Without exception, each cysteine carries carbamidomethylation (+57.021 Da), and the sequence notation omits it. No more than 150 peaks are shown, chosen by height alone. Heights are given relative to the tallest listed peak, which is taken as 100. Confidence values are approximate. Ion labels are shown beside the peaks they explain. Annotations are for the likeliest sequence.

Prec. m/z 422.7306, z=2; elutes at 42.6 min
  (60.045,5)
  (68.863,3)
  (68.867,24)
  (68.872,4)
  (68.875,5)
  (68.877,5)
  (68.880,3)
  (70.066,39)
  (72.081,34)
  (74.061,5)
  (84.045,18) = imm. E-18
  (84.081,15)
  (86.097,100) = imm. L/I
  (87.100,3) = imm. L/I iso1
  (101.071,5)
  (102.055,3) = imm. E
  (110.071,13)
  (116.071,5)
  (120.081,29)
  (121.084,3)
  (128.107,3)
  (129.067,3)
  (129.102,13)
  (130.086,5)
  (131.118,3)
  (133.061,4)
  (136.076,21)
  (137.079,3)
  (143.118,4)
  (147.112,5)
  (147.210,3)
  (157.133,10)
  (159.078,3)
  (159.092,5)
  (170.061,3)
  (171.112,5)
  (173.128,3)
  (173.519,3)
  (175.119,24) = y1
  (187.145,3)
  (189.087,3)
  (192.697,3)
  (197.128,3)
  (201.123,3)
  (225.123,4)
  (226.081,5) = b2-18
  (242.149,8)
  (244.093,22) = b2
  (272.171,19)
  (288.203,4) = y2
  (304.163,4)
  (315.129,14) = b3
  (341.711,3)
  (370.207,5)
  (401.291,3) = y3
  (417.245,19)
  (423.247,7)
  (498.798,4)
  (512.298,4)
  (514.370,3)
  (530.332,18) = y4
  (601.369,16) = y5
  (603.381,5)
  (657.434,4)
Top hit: NEAEILR
Est. probability: 0.80
Other possibilities: NEAELLR (0.10)

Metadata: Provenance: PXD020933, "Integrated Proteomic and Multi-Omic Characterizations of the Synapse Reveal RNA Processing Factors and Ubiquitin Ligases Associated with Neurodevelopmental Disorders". The study covers Homo sapiens and Mus musculus. The sample: material: fetal cortex; time: third trimester; extract: postsynaptic density fraction. Peptides were produced with trypsin as the protease. Mass spectrometer Q Exactive, fragmentation HCD.